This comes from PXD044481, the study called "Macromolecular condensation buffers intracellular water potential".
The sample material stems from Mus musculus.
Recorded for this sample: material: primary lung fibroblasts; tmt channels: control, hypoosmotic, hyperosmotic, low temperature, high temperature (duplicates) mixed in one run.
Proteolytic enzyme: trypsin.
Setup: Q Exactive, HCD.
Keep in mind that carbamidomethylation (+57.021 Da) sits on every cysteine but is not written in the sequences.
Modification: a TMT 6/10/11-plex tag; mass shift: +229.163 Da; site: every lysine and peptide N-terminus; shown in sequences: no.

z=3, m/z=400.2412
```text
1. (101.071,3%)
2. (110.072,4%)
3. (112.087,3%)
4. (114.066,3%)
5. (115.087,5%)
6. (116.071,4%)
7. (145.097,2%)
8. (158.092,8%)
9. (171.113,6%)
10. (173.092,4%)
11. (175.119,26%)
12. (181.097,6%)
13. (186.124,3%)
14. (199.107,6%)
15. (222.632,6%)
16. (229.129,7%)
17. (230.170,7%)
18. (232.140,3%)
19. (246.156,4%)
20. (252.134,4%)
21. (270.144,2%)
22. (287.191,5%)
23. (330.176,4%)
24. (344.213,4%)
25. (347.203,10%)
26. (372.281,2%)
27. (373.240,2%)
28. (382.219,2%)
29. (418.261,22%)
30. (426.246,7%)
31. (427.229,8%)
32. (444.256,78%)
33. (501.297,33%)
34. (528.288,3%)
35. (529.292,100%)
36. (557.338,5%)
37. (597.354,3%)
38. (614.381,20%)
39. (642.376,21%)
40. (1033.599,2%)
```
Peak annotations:
175.119  y1
246.156  y2
347.203  y3
444.256  y4
222.632  y4^2
557.338  y5
287.191  b1
344.213  b2
529.292  b4
642.376  b5
158.092  y1-NH3
229.129  y2-NH3
330.176  y3-NH3
426.246  y4-H2O
427.229  y4-NH3
373.240  a3
501.297  a4
614.381  a5
145.097  internal-TA-CO
171.113  internal-PT-CO
173.092  internal-TA
181.097  internal-PT-H2O
199.107  internal-PT
252.134  internal-PTA-H2O
270.144  internal-PTA
101.071  immonium Q
112.087  immonium R-NH3
230.170  cleaved tag
Ranked matches:
* GGGQIIPTAR (99%)
Modified residues: only the fixed ones
Molecular formula: C49[13C]4H92N15[15N]O15
Bonds covered: 8 of 9
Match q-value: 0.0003